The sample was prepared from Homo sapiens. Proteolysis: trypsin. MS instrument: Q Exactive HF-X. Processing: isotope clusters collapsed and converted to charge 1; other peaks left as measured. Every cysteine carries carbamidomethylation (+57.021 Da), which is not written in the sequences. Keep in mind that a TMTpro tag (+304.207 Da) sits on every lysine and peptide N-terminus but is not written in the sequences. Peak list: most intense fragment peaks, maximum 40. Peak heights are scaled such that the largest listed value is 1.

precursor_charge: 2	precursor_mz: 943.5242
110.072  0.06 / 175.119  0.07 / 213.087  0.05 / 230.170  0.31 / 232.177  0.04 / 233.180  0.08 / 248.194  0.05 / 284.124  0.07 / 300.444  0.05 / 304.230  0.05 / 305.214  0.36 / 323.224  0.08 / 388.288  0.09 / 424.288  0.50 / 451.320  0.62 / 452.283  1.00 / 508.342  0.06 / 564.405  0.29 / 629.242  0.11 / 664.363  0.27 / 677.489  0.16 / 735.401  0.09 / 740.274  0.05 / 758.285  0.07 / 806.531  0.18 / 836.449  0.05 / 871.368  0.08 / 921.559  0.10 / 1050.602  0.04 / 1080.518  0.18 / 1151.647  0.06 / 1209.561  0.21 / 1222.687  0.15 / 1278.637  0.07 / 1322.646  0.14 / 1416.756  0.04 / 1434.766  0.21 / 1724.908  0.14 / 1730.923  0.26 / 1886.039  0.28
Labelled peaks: 451.320 = y1+ +K; 564.405 = y2+ +L; 677.489 = y3+ +L; 806.531 = y4+ +E; 921.559 = y5+ +D; 1050.602 = y6+ +E; 1151.647 = y7+ +T; 1222.687 = y8+ +A; 1434.766 = y10+ +PD; 452.283 = b1+ +F; 664.363 = b3+ +PD; 735.401 = b4+ +A; 836.449 = b5+ +T; 1080.518 = b7+ +ED; 1209.561 = b8+ +E; 1322.646 = b9+ +L; 1416.756 = y10-H2O+; 424.288 = a1+; 1886.039 = parent+; 213.087 = PD internal; 284.124 = PDA internal; 629.242 = PDATED internal; 305.214 = tag ion
ID: FPDATEDELLK, almost certain, 99%
PTMs: only the fixed ones; Monoisotopic mass: 1885.0330 Da; Precursor error: +0.5 ppm; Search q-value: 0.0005; Protein's organism: Homo sapiens; Observed mass: 1885.034 Da